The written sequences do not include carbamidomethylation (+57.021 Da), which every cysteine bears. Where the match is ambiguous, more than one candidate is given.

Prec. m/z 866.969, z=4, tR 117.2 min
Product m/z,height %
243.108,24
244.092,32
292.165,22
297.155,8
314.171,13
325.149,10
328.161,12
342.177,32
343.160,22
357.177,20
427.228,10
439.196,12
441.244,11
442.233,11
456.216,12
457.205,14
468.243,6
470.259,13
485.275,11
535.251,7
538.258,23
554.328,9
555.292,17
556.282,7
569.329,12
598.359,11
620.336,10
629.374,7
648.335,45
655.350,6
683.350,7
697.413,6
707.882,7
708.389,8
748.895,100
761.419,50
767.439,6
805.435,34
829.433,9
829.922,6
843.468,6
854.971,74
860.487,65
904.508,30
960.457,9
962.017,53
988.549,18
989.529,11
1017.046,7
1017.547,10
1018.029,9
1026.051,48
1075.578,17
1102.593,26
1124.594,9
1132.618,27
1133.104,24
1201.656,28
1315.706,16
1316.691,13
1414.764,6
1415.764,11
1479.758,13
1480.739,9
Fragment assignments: 629.374: y(5), 748.895: y(13)^2, 805.435: y(14)^2 +I, 854.971: y(15)^2 +V, 904.508: y(16)^2 +V, 962.017: y(17)^2 +D, 1026.051: y(18)^2 +Q, 1075.578: y(19)^2 +V, 1132.618: y(20)^2 +N, 292.165: b(2) +YK, 535.251: b(4) +NE, 648.335: b(5) +I, 761.419: b(6) +L, 860.487: b(7) +V, 988.549: b(8) +Q, 1102.593: b(9) +N, 1201.656: b(10) +V, 1315.706: b(11) +N, 1414.764: b(12) +V, 707.882: b(12)^2, 829.433: b(14)^2 +QD, 1479.758: y(13)-NH3, 1017.046: y(18)-H2O^2, 1017.547: y(18)-NH3^2, 843.468: b(7)-NH3, 243.108: internal-QN, 244.092: internal-NE, 314.171: internal-DVV, 328.161: internal-NVN, 342.177: internal-VQN, 343.160: internal-VQD, 357.177: internal-NEI, 427.228: internal-NVNV, 441.244: internal-VQNV, 442.233: internal-VQDV, 457.205: internal-NVQD, 470.259: internal-NEIL, 485.275: internal-KNEI, 708.389: b(12)^2 13C
Best candidate: YKNEILVQNVNVQDVVIPASETRPEQVVQR
ID confidence: confident
Intensity explained: 78%
Cleavages seen: 16 of 29
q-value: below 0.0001
Measured neutral mass: 3463.847 Da
Order not shown by the fragments: Y1-K2, N3-E4, P18-E25, Q26-R30

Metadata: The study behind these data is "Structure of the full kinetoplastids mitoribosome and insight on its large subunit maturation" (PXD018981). The study covers Leishmania tarentolae and Trypanosoma cruzi cruzi. Protein digestion was performed with trypsin. MS/MS acquired on Q Exactive.